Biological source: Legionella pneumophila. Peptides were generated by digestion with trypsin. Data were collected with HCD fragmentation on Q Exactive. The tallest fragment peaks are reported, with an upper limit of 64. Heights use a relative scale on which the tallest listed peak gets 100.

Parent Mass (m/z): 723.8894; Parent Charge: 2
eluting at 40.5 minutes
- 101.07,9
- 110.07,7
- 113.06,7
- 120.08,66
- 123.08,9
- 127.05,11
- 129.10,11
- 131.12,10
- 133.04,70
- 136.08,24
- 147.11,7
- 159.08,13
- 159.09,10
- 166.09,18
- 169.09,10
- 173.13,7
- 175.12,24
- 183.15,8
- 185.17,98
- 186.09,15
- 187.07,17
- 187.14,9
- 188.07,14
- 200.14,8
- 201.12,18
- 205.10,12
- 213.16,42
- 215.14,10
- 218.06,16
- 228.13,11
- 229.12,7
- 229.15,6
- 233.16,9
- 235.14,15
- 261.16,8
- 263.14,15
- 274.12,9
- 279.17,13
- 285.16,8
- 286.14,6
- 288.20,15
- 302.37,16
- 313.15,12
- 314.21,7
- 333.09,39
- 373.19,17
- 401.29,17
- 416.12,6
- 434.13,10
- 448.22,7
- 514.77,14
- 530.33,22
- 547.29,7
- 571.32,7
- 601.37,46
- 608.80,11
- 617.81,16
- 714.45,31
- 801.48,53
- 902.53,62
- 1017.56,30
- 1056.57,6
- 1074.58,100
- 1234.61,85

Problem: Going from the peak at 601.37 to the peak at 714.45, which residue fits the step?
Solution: The spacing comes out at 113.08. That corresponds to leucine or isoleucine (L/I), residue mass 113.08.

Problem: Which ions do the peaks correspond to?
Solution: 175.12 y1, 288.20 y2, 401.29 y3, 530.33 y4, 601.37 y5, 714.45 y6, 801.48 y7, 902.53 y8, 1017.56 y9, 1074.58 y10, 1234.61 y11, 617.81 y11++, 213.16 b2, 373.19 b3, 1056.57 y10-H2O, 608.80 y11-H2O++, 185.17 a2, 173.13 int SL-CO, 201.12 int SL, 218.06 int C[Carbamidomethyl]G, 274.12 int LC[Carbamidomethyl], 333.09 int C[Carbamidomethyl]GD, 434.13 int C[Carbamidomethyl]GDT, 133.04 immonium C(cam)

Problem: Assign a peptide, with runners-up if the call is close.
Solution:
#1 VLC[Carbamidomethyl]GDTSLAEILR (prob. 0.99)

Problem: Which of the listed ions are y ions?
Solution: y1, y2, y3, y4, y5, y6, y7, y8, y9, y10 and y11.

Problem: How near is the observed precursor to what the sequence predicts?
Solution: Error in ppm: +6.5 (calculated m/z 723.8847).

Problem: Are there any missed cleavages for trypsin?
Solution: No, none.

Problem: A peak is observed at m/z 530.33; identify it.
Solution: m/z 530.33 is y4: the last 4 residues (EILR), charge 1+.